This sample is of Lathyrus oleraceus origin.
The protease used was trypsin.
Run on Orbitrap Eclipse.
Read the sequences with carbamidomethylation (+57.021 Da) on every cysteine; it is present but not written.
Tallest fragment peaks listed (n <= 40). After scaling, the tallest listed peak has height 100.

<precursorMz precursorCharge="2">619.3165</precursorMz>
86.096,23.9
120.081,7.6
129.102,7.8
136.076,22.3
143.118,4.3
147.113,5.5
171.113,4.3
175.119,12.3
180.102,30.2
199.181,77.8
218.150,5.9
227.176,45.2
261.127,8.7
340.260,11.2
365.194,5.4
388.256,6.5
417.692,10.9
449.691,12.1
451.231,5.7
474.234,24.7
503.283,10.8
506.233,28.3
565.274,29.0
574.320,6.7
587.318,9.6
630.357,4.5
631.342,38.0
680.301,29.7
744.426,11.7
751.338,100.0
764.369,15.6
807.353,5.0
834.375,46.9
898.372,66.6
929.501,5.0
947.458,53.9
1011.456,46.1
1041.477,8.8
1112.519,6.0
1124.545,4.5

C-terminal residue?
Arginine, symbol R.

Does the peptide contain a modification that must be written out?
Yes, the following: oxidation on M4.

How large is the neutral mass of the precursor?
The expression (m/z − 1.00728) × 2 evaluates to 1236.618 Da.

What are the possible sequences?
* LLLM(ox)ADNFER	0.99

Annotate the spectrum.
{"751.338": "y6", "199.181": "a2", "898.372": "y7", "947.458": "y8-CH4SO", "834.375": "y7-CH4SO", "1011.456": "y8", "227.176": "b2", "680.301": "y5", "565.274": "y4", "506.233": "y8^2", "474.234": "y8-CH4SO^2", "86.096": "L/I immonium", "175.119": "y1", "449.691": "y7^2", "340.260": "b3", "417.692": "y7-CH4SO^2", "587.318": "parent-CH4SO^2", "261.127": "int. LM(ox)", "120.081": "F immonium", "451.231": "y3", "1124.545": "y9"}

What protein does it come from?
GrpE protein homolog (KIW84_053944, A0A9D4WU13, Pisum sativum), residues 168 to 177.

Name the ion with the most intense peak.
m/z 751.338, ion y6, the last 6 residues (ADNFER), charge 1+.